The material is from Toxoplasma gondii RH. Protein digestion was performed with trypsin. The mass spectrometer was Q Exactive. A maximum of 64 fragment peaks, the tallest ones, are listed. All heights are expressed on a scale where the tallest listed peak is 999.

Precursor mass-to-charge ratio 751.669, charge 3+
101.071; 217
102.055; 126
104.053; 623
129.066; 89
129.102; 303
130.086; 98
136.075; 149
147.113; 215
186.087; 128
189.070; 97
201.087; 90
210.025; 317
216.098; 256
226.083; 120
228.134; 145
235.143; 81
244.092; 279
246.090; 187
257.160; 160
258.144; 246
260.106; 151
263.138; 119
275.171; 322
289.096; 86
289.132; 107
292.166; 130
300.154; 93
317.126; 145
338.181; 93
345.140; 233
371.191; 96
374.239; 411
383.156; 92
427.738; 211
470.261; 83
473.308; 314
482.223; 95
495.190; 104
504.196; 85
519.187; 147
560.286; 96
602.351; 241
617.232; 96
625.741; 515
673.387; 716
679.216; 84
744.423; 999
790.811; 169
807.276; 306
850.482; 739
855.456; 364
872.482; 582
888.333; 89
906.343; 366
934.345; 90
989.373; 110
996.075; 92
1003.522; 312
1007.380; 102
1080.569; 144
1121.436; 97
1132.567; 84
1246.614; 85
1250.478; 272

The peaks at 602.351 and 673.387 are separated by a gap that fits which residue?
The match is alanine (A): gap 71.036, residue mass 71.037.

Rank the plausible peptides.
MGGASDC(cam)QVTNEMQAAEVVQK (99%)

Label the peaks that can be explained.
101.071 is imm. Q; 102.055 is imm. E; 104.053 is imm. M; 129.066 is internal-GA; 129.102 is y1-H2O; 130.086 is y1-NH3; 147.113 is y1; 186.087 is internal-GGA; 189.070 is b2; 201.087 is internal-AE; 216.098 is internal-TN; 226.083 is internal-NE-H2O; 228.134 is internal-QV; 244.092 is internal-NE; 246.090 is b3; 257.160 is y2-H2O; 258.144 is y2-NH3; 260.106 is internal-MQ; 275.171 is y2; 289.096 is internal-C(cam)Q; 289.132 is a4; 300.154 is internal-AEV; 317.126 is b4; 345.140 is internal-TNE; 371.191 is internal-AAEV; 374.239 is y3; 427.738 is y8-H2O 2+; 473.308 is y4; 519.187 is b6; 602.351 is y5; 673.387 is y6; 679.216 is b7; 744.423 is y7; 807.276 is b8; 855.456 is y8-NH3; 872.482 is y8; 888.333 is b9-H2O; 906.343 is b9; 989.373 is b10-H2O; 1003.522 is y9; 1007.380 is b10; 1121.436 is b11; 1132.567 is y10; 1246.614 is y11; 1250.478 is b12

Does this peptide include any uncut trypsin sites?
No site was missed.

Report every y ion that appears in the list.
y1, y2, y3, y4, y5, y6, y7, y8, y9, y10 and y11.

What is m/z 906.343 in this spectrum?
mz=906.343; ion=b9; description=the first 9 residues (MGGASDCQV), charge 1+